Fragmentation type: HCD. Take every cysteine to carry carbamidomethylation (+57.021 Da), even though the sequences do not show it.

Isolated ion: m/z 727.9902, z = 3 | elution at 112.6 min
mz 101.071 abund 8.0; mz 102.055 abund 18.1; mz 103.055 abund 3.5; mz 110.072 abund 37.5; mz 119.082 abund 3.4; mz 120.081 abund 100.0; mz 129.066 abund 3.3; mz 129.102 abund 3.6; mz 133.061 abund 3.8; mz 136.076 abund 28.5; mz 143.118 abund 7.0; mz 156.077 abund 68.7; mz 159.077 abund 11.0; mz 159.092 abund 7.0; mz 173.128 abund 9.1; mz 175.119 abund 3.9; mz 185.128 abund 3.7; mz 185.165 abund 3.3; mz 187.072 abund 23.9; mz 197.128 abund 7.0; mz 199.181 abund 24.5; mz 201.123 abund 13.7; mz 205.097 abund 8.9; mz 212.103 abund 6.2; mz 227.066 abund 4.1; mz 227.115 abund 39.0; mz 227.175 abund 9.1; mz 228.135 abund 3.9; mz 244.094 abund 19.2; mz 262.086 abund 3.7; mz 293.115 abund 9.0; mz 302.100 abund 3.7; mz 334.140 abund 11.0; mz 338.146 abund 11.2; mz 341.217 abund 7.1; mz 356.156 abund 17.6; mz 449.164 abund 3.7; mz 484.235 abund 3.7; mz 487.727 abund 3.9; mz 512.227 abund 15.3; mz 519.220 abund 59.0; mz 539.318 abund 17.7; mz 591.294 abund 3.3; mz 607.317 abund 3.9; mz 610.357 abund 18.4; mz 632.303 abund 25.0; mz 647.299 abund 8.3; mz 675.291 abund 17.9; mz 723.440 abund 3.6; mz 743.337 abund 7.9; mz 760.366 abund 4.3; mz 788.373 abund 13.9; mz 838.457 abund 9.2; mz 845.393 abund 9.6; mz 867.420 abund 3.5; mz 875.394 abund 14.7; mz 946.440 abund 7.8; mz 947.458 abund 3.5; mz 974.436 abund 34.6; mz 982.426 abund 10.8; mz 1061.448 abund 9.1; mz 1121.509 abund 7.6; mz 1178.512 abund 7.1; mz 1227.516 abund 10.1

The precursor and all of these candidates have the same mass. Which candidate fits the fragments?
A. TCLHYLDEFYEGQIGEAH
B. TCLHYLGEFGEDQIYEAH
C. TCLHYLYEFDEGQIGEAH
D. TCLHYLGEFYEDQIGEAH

B - TCLHYLGEFGEDQIYEAH. The counts of b and y ions that match are 8 for A, 18 for B, 8 for C and 13 for D.

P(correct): 99%
Fragment ions: 101.071 is imm Q, 102.055 is imm E, 110.072 is imm H, 120.081 is imm F, 136.076 is imm Y, 156.077 is y1+, 159.077 is internal-GE-CO, 187.072 is internal-GE, 205.097 is internal-FG, 227.115 is y2+, 244.094 is internal-DQ, 262.086 is b2+, 293.115 is internal-YE, 302.100 is internal-GED, 334.140 is internal-GEF, 338.146 is b5++, 356.156 is y3+, 449.164 is internal-FGED, 484.235 is a4+, 487.727 is b8++, 512.227 is b4+, 519.220 is y4+, 632.303 is y5+, 647.299 is a5+, 675.291 is b5+, 743.337 is y6-NH3+, 760.366 is y6+, 788.373 is b6+, 845.393 is b7+, 875.394 is y7+, 946.440 is a8+, 974.436 is b8+, 1061.448 is y9+, 1121.509 is b9+, 1178.512 is b10+